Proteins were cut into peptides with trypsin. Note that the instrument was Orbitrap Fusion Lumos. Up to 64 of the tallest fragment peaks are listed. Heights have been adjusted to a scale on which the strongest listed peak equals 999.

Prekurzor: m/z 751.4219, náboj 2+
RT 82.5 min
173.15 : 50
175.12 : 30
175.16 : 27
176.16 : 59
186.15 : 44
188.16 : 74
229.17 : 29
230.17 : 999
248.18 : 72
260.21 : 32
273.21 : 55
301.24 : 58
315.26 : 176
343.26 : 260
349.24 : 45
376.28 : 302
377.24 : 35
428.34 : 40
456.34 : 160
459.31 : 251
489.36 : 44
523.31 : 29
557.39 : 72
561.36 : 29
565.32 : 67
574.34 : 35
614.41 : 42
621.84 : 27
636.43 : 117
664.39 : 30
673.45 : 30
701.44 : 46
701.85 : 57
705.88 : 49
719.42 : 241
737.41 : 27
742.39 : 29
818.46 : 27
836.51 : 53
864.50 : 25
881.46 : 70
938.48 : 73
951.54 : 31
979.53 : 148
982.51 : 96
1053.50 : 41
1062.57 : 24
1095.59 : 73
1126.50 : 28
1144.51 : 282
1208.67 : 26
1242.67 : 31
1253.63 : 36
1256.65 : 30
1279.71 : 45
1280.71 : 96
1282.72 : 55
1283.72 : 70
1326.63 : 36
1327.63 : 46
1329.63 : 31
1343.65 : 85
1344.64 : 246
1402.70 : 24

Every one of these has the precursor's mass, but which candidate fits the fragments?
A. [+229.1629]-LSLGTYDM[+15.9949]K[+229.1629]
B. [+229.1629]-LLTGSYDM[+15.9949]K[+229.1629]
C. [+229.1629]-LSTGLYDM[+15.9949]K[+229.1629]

Choice B ([+229.1629]-LLTGSYDM[+15.9949]K[+229.1629]). Matched ions (b and y): 6 for A, 9 for B and 6 for C.

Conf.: 99%
Peak labels: tag ion at 230.17 | a1 at 315.26 | b1 at 343.26 | y1 at 376.28 | a2 at 428.34 | b2 at 456.34 | y2-CH4SO at 459.31 | y2 at 523.31 | b3 at 557.39 | y3-CH4SO at 574.34 | b4 at 614.41 | a5 at 673.45 | b5 at 701.44 | p-CH4SO(2+) at 719.42 | y4-CH4SO at 737.41 | a6 at 836.51 | b6 at 864.50 | y6-CH4SO at 881.46 | a7 at 951.54 | b7 at 979.53 | y7-CH4SO at 982.51 | b8-CH4SO at 1062.57 | y8-CH4SO at 1095.59